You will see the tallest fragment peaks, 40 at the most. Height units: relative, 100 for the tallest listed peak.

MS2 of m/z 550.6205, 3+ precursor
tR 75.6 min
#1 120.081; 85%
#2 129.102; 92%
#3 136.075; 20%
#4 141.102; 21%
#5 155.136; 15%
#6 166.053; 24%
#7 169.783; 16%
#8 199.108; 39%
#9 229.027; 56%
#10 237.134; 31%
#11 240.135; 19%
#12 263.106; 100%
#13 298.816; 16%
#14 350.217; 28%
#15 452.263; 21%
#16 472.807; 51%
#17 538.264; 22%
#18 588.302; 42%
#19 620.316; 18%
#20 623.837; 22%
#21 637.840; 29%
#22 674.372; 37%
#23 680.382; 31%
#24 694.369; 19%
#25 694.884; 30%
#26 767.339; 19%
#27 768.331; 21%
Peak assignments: {"y(2)": 263.11, "imm(F)": 120.08, "b(9)++": 588.30, "y(2)-CH4SO": 199.11, "b(10)++": 637.84, "y(1)": 166.05, "b(11)++": 694.37}
Top hit: KNFNIC[+57.0215]LERVIPM[+15.9949]
Estimated confidence: good, 90%
Modified residues: carbamidomethylation on C6 and oxidation on M13
Precursor error: -2.0 ppm
Share of listed intensity explained: 37%
Backbone bonds with an ion: 4 of 12
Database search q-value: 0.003
From protein: Rabphilin-3A (RPH3A, Q9Y2J0)
Protein's organism: Homo sapiens
Neutral mass: 1648.840 Da

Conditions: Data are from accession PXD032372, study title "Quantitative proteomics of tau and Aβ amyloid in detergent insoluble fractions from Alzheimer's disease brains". Source organism: Homo sapiens. The sample: material: frontal cortex; clinical group: Alzheimer's disease. Proteins were subjected to digestion with Lys-N. Recorded with HCD fragmentation (instrument: Orbitrap Eclipse).